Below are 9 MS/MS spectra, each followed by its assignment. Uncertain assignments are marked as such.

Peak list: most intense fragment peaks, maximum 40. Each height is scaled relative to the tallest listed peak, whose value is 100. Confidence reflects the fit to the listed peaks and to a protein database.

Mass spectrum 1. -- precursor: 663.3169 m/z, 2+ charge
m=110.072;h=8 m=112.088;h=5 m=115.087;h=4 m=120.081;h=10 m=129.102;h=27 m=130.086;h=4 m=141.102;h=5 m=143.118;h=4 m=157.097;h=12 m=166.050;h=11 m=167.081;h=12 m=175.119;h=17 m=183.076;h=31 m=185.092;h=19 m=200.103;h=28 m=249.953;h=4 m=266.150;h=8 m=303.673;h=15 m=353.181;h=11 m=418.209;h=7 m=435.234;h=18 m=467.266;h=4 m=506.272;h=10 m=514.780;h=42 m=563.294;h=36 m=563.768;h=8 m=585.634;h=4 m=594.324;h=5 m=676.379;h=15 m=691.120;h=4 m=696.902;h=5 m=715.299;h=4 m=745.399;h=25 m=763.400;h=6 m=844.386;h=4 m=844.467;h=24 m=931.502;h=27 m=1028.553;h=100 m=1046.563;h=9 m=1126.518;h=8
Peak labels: 112.088 [immonium R-NH3] | 157.097 [int. PS-CO] | 167.081 [int. PS-H2O] | 175.119 [y1] | 183.076 [b2-NH3] | 185.092 [int. PS] | 200.103 [b2] | 418.209 [y3-NH3] | 435.234 [y3] | 506.272 [y4] | 514.780 [y10-H3PO4++] | 563.294 [y5] | 563.768 [y10++] | 676.379 [y6] | 745.399 [y7-H3PO4] | 844.467 [y8-H3PO4] | 931.502 [y9-H3PO4] | 1028.553 [y10-H3PO4]
Sequences that fit:
- AQPSVS(ph)LGAPYR	fairly high, 95%
- AQPS(ph)VSLGAPYR	very low, 5%
Positional isomers that this scan does not fully resolve.
Modified residues: phosphorylation on S6 | Matched intensity: 72%

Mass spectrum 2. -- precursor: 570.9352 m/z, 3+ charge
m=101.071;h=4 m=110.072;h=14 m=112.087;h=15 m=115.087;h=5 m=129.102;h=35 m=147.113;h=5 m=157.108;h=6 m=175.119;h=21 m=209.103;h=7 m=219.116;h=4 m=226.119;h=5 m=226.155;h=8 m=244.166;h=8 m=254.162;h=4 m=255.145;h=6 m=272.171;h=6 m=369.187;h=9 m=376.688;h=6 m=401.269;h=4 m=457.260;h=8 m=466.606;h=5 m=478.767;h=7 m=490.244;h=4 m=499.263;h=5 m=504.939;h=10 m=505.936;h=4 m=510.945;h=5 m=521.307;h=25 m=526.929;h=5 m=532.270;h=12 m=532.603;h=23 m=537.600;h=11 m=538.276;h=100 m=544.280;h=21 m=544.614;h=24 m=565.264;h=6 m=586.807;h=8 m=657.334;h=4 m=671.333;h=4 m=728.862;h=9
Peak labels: no assignments
Sequences that fit: unknown

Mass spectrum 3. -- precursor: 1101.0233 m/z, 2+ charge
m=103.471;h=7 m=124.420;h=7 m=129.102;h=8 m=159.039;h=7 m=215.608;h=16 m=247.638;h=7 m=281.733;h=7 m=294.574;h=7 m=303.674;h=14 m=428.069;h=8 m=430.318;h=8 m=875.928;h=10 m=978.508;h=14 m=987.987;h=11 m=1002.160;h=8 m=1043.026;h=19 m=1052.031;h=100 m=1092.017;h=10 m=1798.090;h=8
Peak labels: no assignments
Sequences that fit: no confident match

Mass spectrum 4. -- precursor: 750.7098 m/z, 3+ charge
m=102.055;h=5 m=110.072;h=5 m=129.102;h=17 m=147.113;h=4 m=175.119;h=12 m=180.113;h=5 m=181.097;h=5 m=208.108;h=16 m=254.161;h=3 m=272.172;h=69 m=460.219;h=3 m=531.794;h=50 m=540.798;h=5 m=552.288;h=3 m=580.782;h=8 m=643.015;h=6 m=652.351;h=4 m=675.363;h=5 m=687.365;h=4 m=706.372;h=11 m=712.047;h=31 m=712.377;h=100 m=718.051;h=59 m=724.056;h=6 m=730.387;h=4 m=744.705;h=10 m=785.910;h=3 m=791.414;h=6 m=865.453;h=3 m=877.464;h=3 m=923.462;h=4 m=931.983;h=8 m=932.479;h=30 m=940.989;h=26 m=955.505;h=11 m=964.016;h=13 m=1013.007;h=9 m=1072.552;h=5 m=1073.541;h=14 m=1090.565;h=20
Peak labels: no assignments
Sequences that fit: unknown

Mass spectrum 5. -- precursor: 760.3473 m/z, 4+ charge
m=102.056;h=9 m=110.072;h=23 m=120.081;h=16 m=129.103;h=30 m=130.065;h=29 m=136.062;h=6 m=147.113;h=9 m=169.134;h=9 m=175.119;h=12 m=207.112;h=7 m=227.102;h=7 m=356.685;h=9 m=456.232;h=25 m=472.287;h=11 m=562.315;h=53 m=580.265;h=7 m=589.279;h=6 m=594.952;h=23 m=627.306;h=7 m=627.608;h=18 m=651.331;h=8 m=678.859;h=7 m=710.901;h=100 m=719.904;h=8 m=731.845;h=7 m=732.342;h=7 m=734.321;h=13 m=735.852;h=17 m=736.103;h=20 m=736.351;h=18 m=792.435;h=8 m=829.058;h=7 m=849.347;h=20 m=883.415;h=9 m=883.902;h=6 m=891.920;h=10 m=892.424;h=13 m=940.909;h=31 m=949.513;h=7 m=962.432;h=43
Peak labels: no assignments
Sequences that fit: not identified

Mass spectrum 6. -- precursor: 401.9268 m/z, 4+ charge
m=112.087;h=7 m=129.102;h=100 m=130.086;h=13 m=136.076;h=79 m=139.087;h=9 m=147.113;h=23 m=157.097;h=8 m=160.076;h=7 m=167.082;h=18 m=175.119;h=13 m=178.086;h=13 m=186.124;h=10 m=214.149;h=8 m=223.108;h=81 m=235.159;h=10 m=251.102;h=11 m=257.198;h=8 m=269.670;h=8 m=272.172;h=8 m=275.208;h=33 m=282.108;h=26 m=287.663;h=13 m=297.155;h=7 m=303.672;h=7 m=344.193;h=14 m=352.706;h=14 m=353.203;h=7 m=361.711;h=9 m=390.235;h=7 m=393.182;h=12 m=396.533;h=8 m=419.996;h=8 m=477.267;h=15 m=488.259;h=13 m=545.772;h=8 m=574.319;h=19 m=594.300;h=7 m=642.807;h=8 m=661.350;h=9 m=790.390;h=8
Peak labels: 129.102 [y1-H2O] | 130.086 [y1-NH3] | 136.076 [immonium Y] | 147.113 [y1] | 186.124 [int. GK] | 223.108 [a2] | 251.102 [b2] | 257.198 [y2-H2O] | 275.208 [y2] | 287.663 [y5++] | 390.235 [y3] | 396.533 [y11+++] | 477.267 [y4] | 488.259 [y9++] | 545.772 [y10++] | 574.319 [y5] | 594.300 [y11++] | 661.350 [y6] | 790.390 [y7]
Sequences that fit:
- SYS(ph)PDGKESPSDKK	fairly high, 95%
Modified residues: phosphorylation on S3 | Matched intensity: 68%

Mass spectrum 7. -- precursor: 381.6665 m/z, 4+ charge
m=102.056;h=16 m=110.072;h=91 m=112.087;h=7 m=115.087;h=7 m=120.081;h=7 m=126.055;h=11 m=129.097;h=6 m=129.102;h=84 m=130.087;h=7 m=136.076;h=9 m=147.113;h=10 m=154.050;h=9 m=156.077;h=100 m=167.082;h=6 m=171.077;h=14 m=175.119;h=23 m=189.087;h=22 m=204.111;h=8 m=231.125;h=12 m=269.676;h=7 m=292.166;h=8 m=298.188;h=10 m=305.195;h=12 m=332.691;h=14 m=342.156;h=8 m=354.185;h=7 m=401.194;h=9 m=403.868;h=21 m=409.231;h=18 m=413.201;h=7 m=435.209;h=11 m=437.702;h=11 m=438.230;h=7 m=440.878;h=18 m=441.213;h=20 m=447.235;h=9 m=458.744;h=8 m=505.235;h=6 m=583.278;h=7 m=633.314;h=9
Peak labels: no assignments
Sequences that fit: none found

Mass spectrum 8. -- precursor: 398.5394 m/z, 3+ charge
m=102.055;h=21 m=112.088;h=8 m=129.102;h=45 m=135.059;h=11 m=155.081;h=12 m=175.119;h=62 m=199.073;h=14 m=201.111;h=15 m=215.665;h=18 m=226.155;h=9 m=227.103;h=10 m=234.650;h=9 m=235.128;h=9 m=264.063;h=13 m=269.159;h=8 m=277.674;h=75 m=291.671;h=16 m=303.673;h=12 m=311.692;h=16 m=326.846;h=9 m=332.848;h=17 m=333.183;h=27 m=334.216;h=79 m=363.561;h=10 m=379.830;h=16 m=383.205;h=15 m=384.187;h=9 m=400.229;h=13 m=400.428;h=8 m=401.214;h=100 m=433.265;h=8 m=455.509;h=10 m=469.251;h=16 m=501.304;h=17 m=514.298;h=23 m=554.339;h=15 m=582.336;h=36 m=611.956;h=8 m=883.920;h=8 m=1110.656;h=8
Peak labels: 102.055 [immonium E] | 112.088 [immonium R-NH3] | 175.119 [y1] | 201.111 [y3++] | 235.128 [b4-H3PO4++] | 291.671 [b5-H3PO4++] | 383.205 [b3-NH3] | 384.187 [y3-NH3] | 400.229 [b3] | 401.214 [y3] | 469.251 [b4-H3PO4] | 514.298 [y4] | 582.336 [b5-H3PO4]
Sequences that fit:
- RKDS(ph)ILPER	high, 99%
Modified residues: phosphorylation on S4 | Matched intensity: 41%

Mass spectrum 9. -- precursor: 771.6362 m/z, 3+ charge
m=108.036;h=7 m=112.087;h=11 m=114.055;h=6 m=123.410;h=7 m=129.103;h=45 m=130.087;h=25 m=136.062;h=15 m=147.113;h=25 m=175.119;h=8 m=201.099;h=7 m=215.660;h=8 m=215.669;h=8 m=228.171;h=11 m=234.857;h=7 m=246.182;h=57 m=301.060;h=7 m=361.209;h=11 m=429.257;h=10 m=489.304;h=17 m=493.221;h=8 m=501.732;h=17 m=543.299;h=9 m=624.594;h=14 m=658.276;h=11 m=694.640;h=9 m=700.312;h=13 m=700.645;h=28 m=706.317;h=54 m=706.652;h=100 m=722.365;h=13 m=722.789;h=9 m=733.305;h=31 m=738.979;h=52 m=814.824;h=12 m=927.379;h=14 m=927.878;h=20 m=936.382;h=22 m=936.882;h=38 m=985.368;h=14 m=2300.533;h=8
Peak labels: no assignments
Sequences that fit: no peptide assigned

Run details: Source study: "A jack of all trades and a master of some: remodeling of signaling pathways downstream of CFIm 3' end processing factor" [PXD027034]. Origin (species): Homo sapiens. Instrument of acquisition: Q Exactive HF.